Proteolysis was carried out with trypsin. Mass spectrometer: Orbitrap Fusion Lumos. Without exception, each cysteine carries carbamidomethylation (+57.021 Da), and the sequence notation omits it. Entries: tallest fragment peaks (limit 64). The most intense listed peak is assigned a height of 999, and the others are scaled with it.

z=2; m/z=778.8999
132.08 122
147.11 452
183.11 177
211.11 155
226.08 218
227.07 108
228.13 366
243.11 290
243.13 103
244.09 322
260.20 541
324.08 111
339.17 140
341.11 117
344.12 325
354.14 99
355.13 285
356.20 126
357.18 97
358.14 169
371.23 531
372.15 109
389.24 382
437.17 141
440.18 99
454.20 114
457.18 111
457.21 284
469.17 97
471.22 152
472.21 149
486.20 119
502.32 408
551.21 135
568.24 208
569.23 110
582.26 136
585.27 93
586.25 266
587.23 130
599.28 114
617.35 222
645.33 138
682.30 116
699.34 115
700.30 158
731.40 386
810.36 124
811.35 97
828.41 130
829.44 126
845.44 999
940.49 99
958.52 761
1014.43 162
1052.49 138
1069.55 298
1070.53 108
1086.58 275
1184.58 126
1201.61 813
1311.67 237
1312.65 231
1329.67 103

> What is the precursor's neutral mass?
It comes to 1555.785 Da, via (m/z − 1.00728) × 2.

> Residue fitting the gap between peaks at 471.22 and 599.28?
Observed 128.06, residue mass 128.06, matched to glutamine (Q).

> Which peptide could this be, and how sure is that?
#1 INQDQLNNDIEIK - very high

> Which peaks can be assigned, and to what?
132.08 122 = ?
147.11 452 = y1
183.11 177 = ?
211.11 155 = b2-NH3
226.08 218 = ?
227.07 108 = ?
228.13 366 = b2
243.11 290 = int NQ
243.13 103 = int IE
244.09 322 = int QD
260.20 541 = y2
324.08 111 = ?
339.17 140 = b3-NH3
341.11 117 = ?
344.12 325 = int NND
354.14 99 = ?
355.13 285 = ?
356.20 126 = b3
357.18 97 = int DQL
358.14 169 = int NQD
371.23 531 = y3-H2O
372.15 109 = int QDQ
389.24 382 = y3
437.17 141 = ?
440.18 99 = ?
454.20 114 = b4-NH3
457.18 111 = ?
457.21 284 = int LNND
469.17 97 = ?
471.22 152 = b4
472.21 149 = int NDIE
486.20 119 = int NQDQ
502.32 408 = y4
551.21 135 = ?
568.24 208 = ?
569.23 110 = ?
582.26 136 = b5-NH3
585.27 93 = ?
586.25 266 = ?
587.23 130 = ?
599.28 114 = b5
617.35 222 = y5
645.33 138 = ?
682.30 116 = ?
699.34 115 = ?
700.30 158 = ?
731.40 386 = y6
810.36 124 = ?
811.35 97 = ?
828.41 130 = y7-NH3
829.44 126 = ?
845.44 999 = y7
940.49 99 = ?
958.52 761 = y8
1014.43 162 = ?
1052.49 138 = ?
1069.55 298 = y9-NH3
1070.53 108 = ?
1086.58 275 = y9
1184.58 126 = y10-NH3
1201.61 813 = y10
1311.67 237 = y11-H2O
1312.65 231 = y11-NH3
1329.67 103 = y11